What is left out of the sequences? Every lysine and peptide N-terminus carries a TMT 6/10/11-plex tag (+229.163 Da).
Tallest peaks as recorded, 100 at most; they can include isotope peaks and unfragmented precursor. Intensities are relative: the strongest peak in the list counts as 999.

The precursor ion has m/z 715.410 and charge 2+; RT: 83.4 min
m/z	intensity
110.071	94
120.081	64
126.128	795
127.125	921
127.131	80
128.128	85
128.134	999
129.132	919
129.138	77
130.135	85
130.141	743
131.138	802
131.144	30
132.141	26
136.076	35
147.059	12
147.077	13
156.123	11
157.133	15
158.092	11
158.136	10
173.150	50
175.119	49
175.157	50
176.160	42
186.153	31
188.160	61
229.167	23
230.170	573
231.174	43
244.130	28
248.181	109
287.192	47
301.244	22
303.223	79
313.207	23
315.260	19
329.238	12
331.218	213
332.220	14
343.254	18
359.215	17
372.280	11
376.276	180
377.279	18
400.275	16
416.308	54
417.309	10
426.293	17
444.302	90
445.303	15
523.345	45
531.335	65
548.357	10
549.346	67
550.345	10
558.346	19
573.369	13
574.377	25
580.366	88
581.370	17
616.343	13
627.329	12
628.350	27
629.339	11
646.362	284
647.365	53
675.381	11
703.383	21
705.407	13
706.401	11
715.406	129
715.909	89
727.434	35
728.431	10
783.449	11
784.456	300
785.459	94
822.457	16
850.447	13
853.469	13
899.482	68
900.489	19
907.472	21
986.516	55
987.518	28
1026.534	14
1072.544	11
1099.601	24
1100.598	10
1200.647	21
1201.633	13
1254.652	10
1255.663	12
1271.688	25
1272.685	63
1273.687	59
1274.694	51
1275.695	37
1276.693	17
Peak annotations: 120.081 imm(F), 126.128 reporter ion, 127.125 reporter ion, 127.131 reporter ion, 128.128 reporter ion, 128.134 reporter ion, 129.132 reporter ion, 129.138 reporter ion, 130.135 reporter ion, 130.141 reporter ion, 131.138 reporter ion, 131.144 reporter ion, 132.141 reporter ion+i, 136.076 imm(Y), 230.170 intact tag, 231.174 intact tag+i, 303.223 a1, 331.218 b1, 332.220 b1+i, 376.276 y1, 377.279 y1+i, 416.308 a2, 417.309 a2+i, 426.293 b2-H2O, 444.302 b2, 445.303 b2+i, 523.345 y2, 580.366 y3, 581.370 y3+i, 706.401 prec-H2O(2+), 715.406 prec(2+), 715.909 prec(2+)+i, 822.457 a5, 850.447 b5, 907.472 b6, 986.516 y6, 987.518 y6+i, 1099.601 y7, 1100.598 y7+i
Possible identities:
1) TLQYDGFK: 90%
Elemental formula: C61[13C]8H106N12[15N]2O18
Calculated monoisotopic mass: 1428.8019 Da
Explained intensity: 76%
Backbone bonds with an ion: 5 of 7
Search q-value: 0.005
From protein: Uncharacterized protein C21orf140 (C21orf140, B9A014)
Location: 35-42
Species: Homo sapiens
Precursor neutral mass: 1428.805 Da

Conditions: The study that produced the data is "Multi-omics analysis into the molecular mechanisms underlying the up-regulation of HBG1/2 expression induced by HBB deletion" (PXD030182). Organism(s): Homo sapiens. Sample conditions: strain: HUDEP2; material: cells; mixed conditions: wild type and HBB knockout. Proteolytic enzyme: trypsin. Instrument: LTQ Orbitrap, HCD.